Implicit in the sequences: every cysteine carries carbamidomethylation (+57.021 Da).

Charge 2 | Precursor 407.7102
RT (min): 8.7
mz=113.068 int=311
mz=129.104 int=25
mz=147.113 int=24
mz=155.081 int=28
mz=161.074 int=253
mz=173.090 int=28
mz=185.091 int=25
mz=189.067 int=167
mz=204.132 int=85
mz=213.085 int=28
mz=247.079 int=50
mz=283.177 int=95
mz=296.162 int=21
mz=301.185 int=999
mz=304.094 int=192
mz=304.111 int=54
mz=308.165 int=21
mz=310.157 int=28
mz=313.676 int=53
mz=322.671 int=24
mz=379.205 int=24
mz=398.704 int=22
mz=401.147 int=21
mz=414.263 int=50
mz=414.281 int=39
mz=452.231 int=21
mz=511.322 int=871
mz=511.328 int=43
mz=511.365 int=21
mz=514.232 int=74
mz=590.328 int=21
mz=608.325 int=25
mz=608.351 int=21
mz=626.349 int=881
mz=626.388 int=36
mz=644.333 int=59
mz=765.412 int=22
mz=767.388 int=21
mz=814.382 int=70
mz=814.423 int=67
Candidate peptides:
1. GMDPLPGK [0.99]
Chemical formula: C35H59N9O11S
Error: +0.5 ppm
Intensity explained: 80%
Cleavages seen: 7 of 7
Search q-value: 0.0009
Measured neutral mass: 813.406 Da
Stretches of unproven order: none
Peak identities:
mz=113.068 int=311 = ?
mz=129.104 int=25 = ?
mz=147.113 int=24 = y1
mz=155.081 int=28 = internal PG
mz=161.074 int=253 = a2
mz=173.090 int=28 = ?
mz=185.091 int=25 = internal DP-CO
mz=189.067 int=167 = b2
mz=204.132 int=85 = y2
mz=213.085 int=28 = internal DP
mz=247.079 int=50 = ?
mz=283.177 int=95 = y3-H2O
mz=296.162 int=21 = ?
mz=301.185 int=999 = y3
mz=304.094 int=192 = b3
mz=304.111 int=54 = ?
mz=308.165 int=21 = ?
mz=310.157 int=28 = ?
mz=313.676 int=53 = y6 2+
mz=322.671 int=24 = ?
mz=379.205 int=24 = y7 2+
mz=398.704 int=22 = parent-H2O 2+
mz=401.147 int=21 = b4
mz=414.263 int=50 = y4
mz=414.281 int=39 = ?
mz=452.231 int=21 = ?
mz=511.322 int=871 = y5
mz=511.328 int=43 = ?
mz=511.365 int=21 = ?
mz=514.232 int=74 = b5
mz=590.328 int=21 = ?
mz=608.325 int=25 = ?
mz=608.351 int=21 = y6-H2O
mz=626.349 int=881 = y6
mz=626.388 int=36 = ?
mz=644.333 int=59 = ?
mz=765.412 int=22 = ?
mz=767.388 int=21 = ?
mz=814.382 int=70 = ?
mz=814.423 int=67 = ?

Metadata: The analysed material came from Pseudomonas syringae. Proteolysis was carried out with trypsin. Data acquired on TripleTOF 5600.